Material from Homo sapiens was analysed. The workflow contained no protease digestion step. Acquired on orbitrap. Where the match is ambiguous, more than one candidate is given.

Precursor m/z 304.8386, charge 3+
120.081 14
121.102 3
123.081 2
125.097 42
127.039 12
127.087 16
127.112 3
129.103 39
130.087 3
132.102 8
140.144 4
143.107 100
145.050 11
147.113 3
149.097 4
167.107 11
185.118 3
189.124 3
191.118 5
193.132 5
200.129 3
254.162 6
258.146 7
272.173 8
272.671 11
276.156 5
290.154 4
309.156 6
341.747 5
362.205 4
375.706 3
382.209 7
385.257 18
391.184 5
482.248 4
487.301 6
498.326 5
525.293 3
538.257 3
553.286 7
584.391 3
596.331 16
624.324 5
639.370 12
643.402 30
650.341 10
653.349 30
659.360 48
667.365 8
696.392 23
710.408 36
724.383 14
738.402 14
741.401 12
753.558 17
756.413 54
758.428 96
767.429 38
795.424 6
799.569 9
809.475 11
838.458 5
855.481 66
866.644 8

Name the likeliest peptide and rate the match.
GPDRARAAV
ID confidence: confident, 99%

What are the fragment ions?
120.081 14 n/a
121.102 3 n/a
123.081 2 n/a
125.097 42 n/a
127.039 12 n/a
127.087 16 a2
127.112 3 n/a
129.103 39 n/a
130.087 3 n/a
132.102 8 n/a
140.144 4 n/a
143.107 100 n/a
145.050 11 n/a
147.113 3 n/a
149.097 4 n/a
167.107 11 n/a
185.118 3 n/a
189.124 3 y2
191.118 5 n/a
193.132 5 n/a
200.129 3 n/a
254.162 6 n/a
258.146 7 n/a
272.173 8 n/a
272.671 11 n/a
276.156 5 n/a
290.154 4 n/a
309.156 6 n/a
341.747 5 n/a
362.205 4 n/a
375.706 3 n/a
382.209 7 n/a
385.257 18 n/a
391.184 5 n/a
482.248 4 n/a
487.301 6 y5
498.326 5 n/a
525.293 3 n/a
538.257 3 n/a
553.286 7 n/a
584.391 3 n/a
596.331 16 int PDRAR
624.324 5 n/a
639.370 12 n/a
643.402 30 y6
650.341 10 n/a
653.349 30 b6
659.360 48 n/a
667.365 8 int PDRARA
696.392 23 a7
710.408 36 n/a
724.383 14 b7
738.402 14 n/a
741.401 12 y7-NH3
753.558 17 n/a
756.413 54 n/a
758.428 96 y7
767.429 38 a8
795.424 6 b8
799.569 9 n/a
809.475 11 n/a
838.458 5 y8-NH3
855.481 66 y8
866.644 8 n/a

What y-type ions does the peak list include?
y2, y5, y6, y7 and y8.

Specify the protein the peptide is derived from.
Cdc42 effector protein 4 (CDC42EP4, Q9H3Q1), residues 327 to 335.

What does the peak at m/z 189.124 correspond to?
The peak at m/z 189.124 is the ion y2, which here means the last 2 residues (AV), charge 1+.

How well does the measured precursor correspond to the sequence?
From the calculated m/z, 304.8385, an error of +0.3 ppm follows.